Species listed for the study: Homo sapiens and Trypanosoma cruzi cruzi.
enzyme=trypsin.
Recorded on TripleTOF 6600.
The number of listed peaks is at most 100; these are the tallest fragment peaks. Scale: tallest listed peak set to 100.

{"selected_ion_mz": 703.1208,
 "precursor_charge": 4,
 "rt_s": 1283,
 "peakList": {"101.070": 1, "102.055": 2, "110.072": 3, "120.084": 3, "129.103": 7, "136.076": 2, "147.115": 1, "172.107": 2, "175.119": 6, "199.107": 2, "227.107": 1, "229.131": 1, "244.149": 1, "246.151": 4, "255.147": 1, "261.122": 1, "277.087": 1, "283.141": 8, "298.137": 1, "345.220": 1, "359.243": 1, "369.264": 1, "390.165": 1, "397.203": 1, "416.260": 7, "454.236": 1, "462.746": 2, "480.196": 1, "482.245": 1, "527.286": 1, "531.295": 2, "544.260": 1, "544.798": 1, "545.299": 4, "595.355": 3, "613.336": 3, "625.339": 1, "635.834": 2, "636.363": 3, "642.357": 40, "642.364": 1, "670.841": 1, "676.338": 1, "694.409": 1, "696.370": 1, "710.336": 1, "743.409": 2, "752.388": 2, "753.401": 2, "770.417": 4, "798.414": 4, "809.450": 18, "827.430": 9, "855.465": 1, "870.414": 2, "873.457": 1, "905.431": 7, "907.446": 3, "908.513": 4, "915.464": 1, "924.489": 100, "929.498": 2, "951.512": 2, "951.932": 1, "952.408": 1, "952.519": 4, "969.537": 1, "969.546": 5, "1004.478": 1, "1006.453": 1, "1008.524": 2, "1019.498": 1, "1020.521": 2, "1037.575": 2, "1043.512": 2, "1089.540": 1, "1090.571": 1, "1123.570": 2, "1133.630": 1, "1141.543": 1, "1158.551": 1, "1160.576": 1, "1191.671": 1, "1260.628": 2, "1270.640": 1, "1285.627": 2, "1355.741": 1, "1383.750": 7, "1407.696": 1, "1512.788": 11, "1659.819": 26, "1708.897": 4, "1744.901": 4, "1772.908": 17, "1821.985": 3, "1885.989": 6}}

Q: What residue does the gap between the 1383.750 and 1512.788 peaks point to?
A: The gap equals 129.038 and corresponds to glutamate (E), which has a residue mass of 129.043.

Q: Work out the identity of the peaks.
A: 101.070: imm. Q, 102.055: imm. E, 175.119: y1, 229.131: y2-NH3, 277.087: internal EM[Oxidation], 283.141: internal PGQ, 298.137: internal PEA, 345.220: y3, 416.260: y4, 454.236: y9-NH3++, 462.746: y9++, 527.286: y5-H2O, 545.299: y5, 613.336: b5, 625.339: y6-NH3, 635.834: b11++, 642.357: y6, 753.401: y7-NH3, 770.417: y7, 827.430: y8, 924.489: y9, 952.519: b8-NH3, 969.546: b8, 1020.521: b18++, 1037.575: y10, 1090.571: y20-NH3++, 1133.630: y11-NH3, 1270.640: b11, 1355.741: a12, 1383.750: b12, 1512.788: b13, 1659.819: b14, 1708.897: b15-CH4SO, 1744.901: a15, 1772.908: b15, 1821.985: b16-CH4SO, 1885.989: b16

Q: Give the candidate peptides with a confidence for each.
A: KVQQELSRPGM[Oxidation]LEM[Oxidation]LLPGQPEAVAR
Assignment confidence: confident, 98%